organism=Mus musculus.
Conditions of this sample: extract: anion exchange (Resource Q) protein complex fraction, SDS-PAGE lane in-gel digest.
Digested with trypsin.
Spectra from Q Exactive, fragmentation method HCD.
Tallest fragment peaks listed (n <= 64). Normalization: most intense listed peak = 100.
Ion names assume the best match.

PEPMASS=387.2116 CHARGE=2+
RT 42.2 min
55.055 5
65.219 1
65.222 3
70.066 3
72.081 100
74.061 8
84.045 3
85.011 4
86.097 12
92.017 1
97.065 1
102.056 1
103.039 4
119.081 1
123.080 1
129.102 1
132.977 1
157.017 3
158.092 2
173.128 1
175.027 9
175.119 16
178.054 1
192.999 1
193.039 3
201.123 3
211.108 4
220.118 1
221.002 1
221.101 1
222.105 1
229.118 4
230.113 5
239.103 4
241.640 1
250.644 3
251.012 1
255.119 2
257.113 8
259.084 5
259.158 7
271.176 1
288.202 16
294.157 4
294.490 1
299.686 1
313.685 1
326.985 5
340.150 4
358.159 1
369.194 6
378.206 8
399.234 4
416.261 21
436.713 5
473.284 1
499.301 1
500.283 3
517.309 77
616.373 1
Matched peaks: imm V 72.08, imm T 74.06, imm E-H2O 84.05, imm L/I 86.10, imm E 102.06, y1-NH3 158.09, internal VT-CO 173.13, y1 175.12, internal VT 201.12, a2 229.12, internal TGA 230.11, b2-H2O 239.10, y5-NH3++ 250.64, b2 257.11, y5++ 259.16, y2-NH3 271.18, y2 288.20, y6-H2O++ 299.69, b3-H2O 340.15, b3 358.16, precursor-H2O++ 378.21, y4-NH3 399.23, y4 416.26, y5-H2O 499.30, y5-NH3 500.28, y5 517.31, y6 616.37
Suggested sequence: (fo)-EVTGALR, very likely
Modifications: formylation on the N-terminus; Calculated mass: 772.4079 Da; Intensity explained: 79%; Backbone bonds with an ion: 5 of 6; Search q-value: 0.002; Observed mass: 772.409 Da; Order taken from the database: G4-A5